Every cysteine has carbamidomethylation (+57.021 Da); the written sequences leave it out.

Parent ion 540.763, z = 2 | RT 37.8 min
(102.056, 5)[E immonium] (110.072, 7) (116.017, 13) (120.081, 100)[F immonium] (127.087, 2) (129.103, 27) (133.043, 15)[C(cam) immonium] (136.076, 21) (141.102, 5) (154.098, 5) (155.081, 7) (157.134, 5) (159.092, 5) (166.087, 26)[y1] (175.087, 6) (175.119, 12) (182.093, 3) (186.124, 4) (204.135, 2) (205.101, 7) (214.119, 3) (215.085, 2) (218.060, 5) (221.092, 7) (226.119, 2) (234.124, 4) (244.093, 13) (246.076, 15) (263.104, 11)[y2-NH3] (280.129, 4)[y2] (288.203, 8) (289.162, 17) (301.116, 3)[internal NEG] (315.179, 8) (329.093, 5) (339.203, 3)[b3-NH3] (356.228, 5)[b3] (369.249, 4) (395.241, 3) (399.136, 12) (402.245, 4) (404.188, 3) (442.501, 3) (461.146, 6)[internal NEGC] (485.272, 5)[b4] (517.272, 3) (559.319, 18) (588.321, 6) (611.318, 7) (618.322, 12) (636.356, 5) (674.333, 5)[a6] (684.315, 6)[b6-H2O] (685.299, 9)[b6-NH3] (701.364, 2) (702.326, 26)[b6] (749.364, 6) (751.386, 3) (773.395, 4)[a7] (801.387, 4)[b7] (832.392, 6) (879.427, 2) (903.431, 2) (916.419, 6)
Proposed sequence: KLNEGCVNF (confidence 99%)
Elemental formula: C46H73N13O15S
Intensity explained: 42%
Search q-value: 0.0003
Protein match: Methyltransferase (FUT82_07570, A0A0B7H050)
Position in protein: 244-252
Precursor neutral mass: 1079.511 Da
Stretches of unproven order: K1-N3, G5-C6

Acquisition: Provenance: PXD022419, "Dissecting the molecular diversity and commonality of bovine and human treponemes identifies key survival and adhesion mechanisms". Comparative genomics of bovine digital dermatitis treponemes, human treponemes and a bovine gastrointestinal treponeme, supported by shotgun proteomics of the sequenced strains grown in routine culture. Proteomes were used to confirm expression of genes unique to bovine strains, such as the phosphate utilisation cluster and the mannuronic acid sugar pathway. Experimental condition: material: cell pellet. Proteins were cut into peptides with trypsin. Acquisition was done on Q Exactive.